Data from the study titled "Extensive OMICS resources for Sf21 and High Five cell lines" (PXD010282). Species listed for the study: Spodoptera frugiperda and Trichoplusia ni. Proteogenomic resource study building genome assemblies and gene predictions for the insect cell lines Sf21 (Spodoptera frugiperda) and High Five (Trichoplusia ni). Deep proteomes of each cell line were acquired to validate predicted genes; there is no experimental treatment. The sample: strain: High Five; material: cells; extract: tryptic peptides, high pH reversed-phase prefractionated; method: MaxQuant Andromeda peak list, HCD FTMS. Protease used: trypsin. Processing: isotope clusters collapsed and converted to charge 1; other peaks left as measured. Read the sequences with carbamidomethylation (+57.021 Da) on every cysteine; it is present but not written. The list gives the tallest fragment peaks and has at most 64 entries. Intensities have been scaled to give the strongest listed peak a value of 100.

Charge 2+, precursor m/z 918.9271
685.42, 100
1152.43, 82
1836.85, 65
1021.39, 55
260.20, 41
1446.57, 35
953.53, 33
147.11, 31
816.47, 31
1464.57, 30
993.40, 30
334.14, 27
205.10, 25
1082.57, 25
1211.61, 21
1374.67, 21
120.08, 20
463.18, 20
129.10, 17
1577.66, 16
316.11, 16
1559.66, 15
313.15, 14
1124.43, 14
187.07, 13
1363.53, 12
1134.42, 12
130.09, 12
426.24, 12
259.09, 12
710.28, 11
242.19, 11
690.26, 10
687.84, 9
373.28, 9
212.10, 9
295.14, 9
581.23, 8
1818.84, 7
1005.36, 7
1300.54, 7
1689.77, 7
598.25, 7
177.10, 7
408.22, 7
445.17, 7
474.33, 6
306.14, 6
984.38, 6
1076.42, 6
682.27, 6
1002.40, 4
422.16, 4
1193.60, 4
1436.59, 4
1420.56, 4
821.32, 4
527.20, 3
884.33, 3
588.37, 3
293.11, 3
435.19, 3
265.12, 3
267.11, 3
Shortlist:
1) FGEEYEEHMPNTILK [99%]
Modifications: none; Calculated monoisotopic mass: 1835.8400 Da; Error: -0.2 ppm; Matched intensity: 91%; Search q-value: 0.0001; Source protein: Fatty acid-binding protein-like (LOC113491740, A0A7E5V8S4); Protein's organism: Trichoplusia ni; Measured neutral mass: 1835.840 Da; Residues whose order the peaks leave open: none
Explained peaks:
* 685.42 = y6
* 1152.43 = b9
* 1836.85 = precursor
* 1021.39 = b8
* 260.20 = y2
* 1446.57 = b12-H2O
* 953.53 = y8
* 147.11 = y1
* 816.47 = y7
* 1464.57 = b12
* 993.40 = a8
* 334.14 = b3
* 205.10 = b2
* 1082.57 = y9
* 1211.61 = y10
* 1374.67 = y11
* 120.08 = F immonium
* 463.18 = b4
* 129.10 = y1-H2O
* 1577.66 = b13
* 316.11 = internal GEE
* 1559.66 = b13-H2O
* 313.15 = internal PNT
* 1124.43 = a9
* 187.07 = internal GE
* 1363.53 = b11
* 1134.42 = b9-H2O
* 130.09 = y1-NH3
* 426.24 = internal PNTI
* 259.09 = internal EE
* 242.19 = y2-H2O
* 687.84 = y11 2+
* 373.28 = y3
* 212.10 = internal PN
* 295.14 = internal PNT-H2O
* 1689.77 = y14
* 177.10 = a2
* 445.17 = b4-H2O
* 474.33 = y4
* 306.14 = a3
* 682.27 = b11 2+
* 422.16 = internal EEY
* 1193.60 = y10-H2O
* 884.33 = b7
* 588.37 = y5
* 293.11 = internal EY
* 435.19 = a4
* 265.12 = internal EY-CO
* 267.11 = internal EH